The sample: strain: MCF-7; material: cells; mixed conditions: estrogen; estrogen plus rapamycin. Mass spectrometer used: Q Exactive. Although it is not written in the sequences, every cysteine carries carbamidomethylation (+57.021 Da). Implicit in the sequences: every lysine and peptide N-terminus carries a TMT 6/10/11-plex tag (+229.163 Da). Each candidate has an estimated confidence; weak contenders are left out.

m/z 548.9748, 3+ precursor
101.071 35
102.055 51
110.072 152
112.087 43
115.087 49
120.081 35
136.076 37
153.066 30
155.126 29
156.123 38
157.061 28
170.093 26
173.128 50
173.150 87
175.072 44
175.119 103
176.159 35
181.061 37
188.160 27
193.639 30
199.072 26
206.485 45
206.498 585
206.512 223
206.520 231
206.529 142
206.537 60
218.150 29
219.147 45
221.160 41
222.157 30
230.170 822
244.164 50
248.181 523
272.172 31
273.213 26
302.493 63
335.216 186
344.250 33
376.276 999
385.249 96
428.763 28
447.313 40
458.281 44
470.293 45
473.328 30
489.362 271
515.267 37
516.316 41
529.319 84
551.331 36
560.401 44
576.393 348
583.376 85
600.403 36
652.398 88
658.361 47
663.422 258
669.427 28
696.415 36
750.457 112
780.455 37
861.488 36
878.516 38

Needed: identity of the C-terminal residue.
K, that is, lysine.

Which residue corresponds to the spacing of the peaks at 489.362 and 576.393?
For a gap of 87.031, the match is serine (S), with residue mass 87.032.

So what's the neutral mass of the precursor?
Subtract 1.00728 from the m/z and multiply the result by 3: 1643.903 Da.

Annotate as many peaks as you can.
imm Q at 101.07, imm R-NH3 at 112.09, b(1)++ at 193.64, whole tag at 230.17, b(2)++ at 244.16, b(4)-H3PO4++ at 335.22, y(1) at 376.28, b(2)-NH3 at 470.29, y(2) at 489.36, precursor-H3PO4+++ at 516.32, y(3) at 576.39, b(3)-NH3 at 583.38, b(3) at 600.40, y(4) at 663.42, b(4)-H3PO4 at 669.43, y(5) at 750.46, y(6)-NH3 at 861.49, y(6) at 878.52

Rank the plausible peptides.
RTIS[Phospho]QSSSLK (confident)

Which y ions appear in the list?
y1, y2, y3, y4, y5 and y6.

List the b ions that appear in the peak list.
b1, b2 and b3.

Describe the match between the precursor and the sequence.
The calculated m/z is 548.9744, so the error is +0.8 ppm.